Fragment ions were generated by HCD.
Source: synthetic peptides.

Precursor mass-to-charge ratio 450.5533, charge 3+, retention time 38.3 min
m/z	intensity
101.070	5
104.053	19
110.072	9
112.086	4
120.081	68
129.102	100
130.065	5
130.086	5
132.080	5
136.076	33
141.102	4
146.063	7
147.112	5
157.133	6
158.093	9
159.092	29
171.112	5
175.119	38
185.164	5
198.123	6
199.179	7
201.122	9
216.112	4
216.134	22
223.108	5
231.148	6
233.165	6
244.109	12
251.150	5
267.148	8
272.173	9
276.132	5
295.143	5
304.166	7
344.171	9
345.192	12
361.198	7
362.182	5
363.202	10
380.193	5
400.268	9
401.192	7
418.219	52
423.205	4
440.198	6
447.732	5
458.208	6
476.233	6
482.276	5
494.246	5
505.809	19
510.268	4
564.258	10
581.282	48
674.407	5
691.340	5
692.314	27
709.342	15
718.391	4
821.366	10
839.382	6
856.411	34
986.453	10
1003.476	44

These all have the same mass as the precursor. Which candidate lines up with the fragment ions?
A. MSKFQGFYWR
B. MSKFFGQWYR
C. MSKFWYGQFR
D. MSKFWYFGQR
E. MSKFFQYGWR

E (MSKFFQYGWR). Series b and y, matched ions: 5 for A, 5 for B, 4 for C, 4 for D and 8 for E.

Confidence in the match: 99%
What each peak is:
175.119: y1+ +R
361.198: y2+ +W
418.219: y3+ +G
581.282: y4+ +Y
709.342: y5+ +Q
856.411: y6+ +F
1003.476: y7+ +F
494.246: b4+
158.093: y1-NH3+
344.171: y2-NH3+
401.192: y3-NH3+
564.258: y4-NH3+
692.314: y5-NH3+
839.382: y6-NH3+
986.453: y7-NH3+
476.233: b4-H2O+
458.208: b7-NH3++
198.123: SK-H2O internal
216.112: GW-CO internal
216.134: SK internal
244.109: GW internal
267.148: FF-CO internal
276.132: FQ internal
295.143: FF internal
345.192: SKF-H2O internal
363.202: SKF internal
423.205: FFQ internal
510.268: SKFF internal
101.070: imm Q
104.053: imm M
112.086: imm R-NH3
120.081: imm F
136.076: imm Y
159.092: imm W